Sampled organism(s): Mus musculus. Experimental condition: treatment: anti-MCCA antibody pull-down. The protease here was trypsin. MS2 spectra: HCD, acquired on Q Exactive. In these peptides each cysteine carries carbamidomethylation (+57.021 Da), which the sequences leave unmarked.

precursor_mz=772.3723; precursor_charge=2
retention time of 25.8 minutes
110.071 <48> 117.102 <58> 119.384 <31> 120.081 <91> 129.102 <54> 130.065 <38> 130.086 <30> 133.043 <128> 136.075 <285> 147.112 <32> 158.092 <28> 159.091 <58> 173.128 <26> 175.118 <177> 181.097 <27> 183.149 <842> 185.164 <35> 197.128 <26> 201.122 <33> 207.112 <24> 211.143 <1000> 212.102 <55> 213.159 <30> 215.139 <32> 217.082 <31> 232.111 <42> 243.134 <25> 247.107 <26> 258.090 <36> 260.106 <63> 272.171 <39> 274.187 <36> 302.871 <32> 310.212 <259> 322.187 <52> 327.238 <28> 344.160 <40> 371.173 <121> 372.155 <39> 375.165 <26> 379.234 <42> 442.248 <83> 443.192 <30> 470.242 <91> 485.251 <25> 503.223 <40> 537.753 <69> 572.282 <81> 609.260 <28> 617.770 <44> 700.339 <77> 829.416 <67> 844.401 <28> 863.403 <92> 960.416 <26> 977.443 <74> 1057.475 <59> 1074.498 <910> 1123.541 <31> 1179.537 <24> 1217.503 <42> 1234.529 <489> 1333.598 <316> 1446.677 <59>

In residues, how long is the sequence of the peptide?
12 residues long.

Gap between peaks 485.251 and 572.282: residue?
The spacing comes out at 87.031. That corresponds to serine (S), residue mass 87.032.

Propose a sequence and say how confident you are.
PLVCPNYQSYFR 99%

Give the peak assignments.
120.081 [imm. F]; 133.043 [imm. C(cam)]; 136.075 [imm. Y]; 158.092 [y(1)-NH3]; 175.118 [y(1)]; 183.149 [a(2)]; 185.164 [int LV-CO]; 211.143 [b(2)]; 212.102 [int PN]; 213.159 [int LV]; 232.111 [int VC-CO]; 258.090 [int CP]; 260.106 [int VC]; 310.212 [b(3)]; 322.187 [y(2)]; 375.165 [int PNY]; 442.248 [a(4)]; 470.242 [b(4)]; 485.251 [y(3)]; 503.223 [int PNYQ]; 537.753 [y(8)(2+)]; 572.282 [y(4)]; 609.260 [y(9)-NH3(2+)]; 617.770 [y(9)(2+)]; 700.339 [y(5)]; 844.401 [b(7)]; 863.403 [y(6)]; 960.416 [y(7)-NH3]; 977.443 [y(7)]; 1057.475 [y(8)-NH3]; 1074.498 [y(8)]; 1217.503 [y(9)-NH3]; 1234.529 [y(9)]; 1333.598 [y(10)]; 1446.677 [y(11)]

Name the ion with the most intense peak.
That's b(2) at m/z 211.143, in other words the first 2 residues (PL), charge 1+.

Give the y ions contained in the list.
y1, y2, y3, y4, y5, y6, y7, y8, y9, y10 and y11.